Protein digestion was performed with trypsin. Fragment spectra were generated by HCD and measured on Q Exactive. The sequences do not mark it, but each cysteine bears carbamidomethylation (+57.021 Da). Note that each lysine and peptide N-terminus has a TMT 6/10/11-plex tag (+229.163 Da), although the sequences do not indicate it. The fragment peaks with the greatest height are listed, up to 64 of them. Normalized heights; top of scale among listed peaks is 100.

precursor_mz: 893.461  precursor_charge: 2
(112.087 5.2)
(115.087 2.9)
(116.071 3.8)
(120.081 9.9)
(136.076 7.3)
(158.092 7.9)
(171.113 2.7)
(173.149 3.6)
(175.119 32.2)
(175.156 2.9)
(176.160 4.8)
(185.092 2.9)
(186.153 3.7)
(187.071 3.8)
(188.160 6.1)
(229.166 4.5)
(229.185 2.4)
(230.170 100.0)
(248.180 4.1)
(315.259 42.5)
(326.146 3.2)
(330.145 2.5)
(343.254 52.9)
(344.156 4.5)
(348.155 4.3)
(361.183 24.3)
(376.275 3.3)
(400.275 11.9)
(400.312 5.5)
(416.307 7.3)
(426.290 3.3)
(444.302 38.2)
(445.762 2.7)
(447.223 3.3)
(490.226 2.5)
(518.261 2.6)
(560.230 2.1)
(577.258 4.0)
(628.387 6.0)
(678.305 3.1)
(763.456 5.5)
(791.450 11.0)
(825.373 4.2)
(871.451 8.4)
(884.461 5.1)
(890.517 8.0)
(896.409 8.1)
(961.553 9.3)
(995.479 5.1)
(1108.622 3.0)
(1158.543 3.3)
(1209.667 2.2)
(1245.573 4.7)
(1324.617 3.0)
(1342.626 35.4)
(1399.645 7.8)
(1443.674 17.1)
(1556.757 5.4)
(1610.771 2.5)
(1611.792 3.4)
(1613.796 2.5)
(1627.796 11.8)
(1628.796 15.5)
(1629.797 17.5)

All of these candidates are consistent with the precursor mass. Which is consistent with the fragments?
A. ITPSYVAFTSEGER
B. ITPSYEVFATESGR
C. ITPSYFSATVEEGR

A

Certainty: 99%
Peak assignments:
112.087,immonium R-NH3
120.081,immonium F
136.076,immonium Y
158.092,y1-NH3
171.113,int(VA)
175.119,y1
185.092,int(PS)
187.071,int(EG)
230.170,tag ion
315.259,a1
330.145,int(PSY-H2O)
343.254,b1
344.156,y3-NH3
348.155,int(PSY)
361.183,y3
416.307,a2
426.290,b2-H2O
444.302,b2
447.223,int(PSYV)
490.226,y4
518.261,int(PSYVA)
560.230,y5-NH3
577.258,y5
628.387,b4
678.305,y6
763.456,a5
791.450,b5
825.373,y7
884.461,prec-H2O^2
890.517,b6
896.409,y8
961.553,b7
995.479,y9
1108.622,b8
1158.543,y10
1209.667,b9
1245.573,y11
1324.617,y12-H2O
1342.626,y12
1443.674,y13